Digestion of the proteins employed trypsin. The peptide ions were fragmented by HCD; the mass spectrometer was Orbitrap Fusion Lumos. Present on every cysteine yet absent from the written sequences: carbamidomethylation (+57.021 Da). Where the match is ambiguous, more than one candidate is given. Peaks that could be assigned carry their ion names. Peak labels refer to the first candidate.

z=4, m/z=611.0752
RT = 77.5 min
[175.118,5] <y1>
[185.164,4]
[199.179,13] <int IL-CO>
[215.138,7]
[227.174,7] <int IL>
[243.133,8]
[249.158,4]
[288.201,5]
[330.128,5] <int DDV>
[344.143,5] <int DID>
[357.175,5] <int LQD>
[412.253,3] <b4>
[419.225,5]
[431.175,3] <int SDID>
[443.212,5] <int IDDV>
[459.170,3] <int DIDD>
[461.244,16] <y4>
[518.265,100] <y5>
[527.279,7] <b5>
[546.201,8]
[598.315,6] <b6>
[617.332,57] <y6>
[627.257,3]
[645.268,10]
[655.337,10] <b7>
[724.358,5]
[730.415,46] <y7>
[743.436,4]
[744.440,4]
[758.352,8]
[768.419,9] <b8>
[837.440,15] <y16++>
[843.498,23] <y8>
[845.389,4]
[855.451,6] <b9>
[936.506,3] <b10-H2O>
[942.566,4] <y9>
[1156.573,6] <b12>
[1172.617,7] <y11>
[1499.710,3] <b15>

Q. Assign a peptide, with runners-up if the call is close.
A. VALQDAGLSVSDIDDVILVGGQTR (confidence 99%)

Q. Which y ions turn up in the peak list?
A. y1, y4, y5, y6, y7, y8, y9, y11 and y16.

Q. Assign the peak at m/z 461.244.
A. mz=461.244; ion=y4; description=the last 4 residues (GQTR), charge 1+